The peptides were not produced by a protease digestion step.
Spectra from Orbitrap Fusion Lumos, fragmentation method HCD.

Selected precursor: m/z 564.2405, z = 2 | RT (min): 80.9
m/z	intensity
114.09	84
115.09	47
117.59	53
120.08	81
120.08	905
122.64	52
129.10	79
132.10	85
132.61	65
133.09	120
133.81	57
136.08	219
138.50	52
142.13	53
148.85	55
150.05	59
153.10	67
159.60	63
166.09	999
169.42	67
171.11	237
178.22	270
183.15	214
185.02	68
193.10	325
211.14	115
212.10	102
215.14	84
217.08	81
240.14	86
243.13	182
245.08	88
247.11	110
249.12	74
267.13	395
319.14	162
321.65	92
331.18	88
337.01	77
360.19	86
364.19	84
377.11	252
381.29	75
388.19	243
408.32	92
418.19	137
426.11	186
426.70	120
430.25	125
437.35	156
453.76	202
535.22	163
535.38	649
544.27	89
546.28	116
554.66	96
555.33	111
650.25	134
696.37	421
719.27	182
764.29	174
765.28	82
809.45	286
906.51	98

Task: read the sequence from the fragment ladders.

From precursor m/z 564.2405 and charge 2+, the neutral mass comes to 1126.466 Da.

y series, reading in from the C-terminus, initial value water plus a proton (19.018):
y1 166.09: +147.07 = F
y2 267.13: +101.04 = T
y3 364.19: +97.06 = P
From the last y ion up to MH+: 763.28 = an unread stretch

b ladder as read from the N-terminus, with a proton (1.007) as the base:
b? 388.19: +387.18 = an unread stretch
b? 535.22: +147.03 = M(+15.99)
b? 650.25: +115.03 = D
b? 764.29: +114.04 = N
What is left from the last b ion to MH+ less water: 345.17 = an unread stretch

What the steps support is {387.18}M[Oxidation]DNPTF; they leave the rest open.

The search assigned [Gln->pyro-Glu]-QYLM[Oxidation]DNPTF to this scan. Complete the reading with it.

387.18: [Gln->pyro-Glu]-QYL, 387.179 by calculation
The peptide's calculated mass is 1126.464 Da.

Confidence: near certain
Peaks accounted for:
imm(F)	120.08
imm(Y)	136.08
y1	166.09
a2	247.11
y2-18	249.12
y2	267.13
a3	360.19
y3	364.19
internal M[Oxidation]DN	377.11
b3	388.19
b4	535.22
b5	650.25
b6	764.29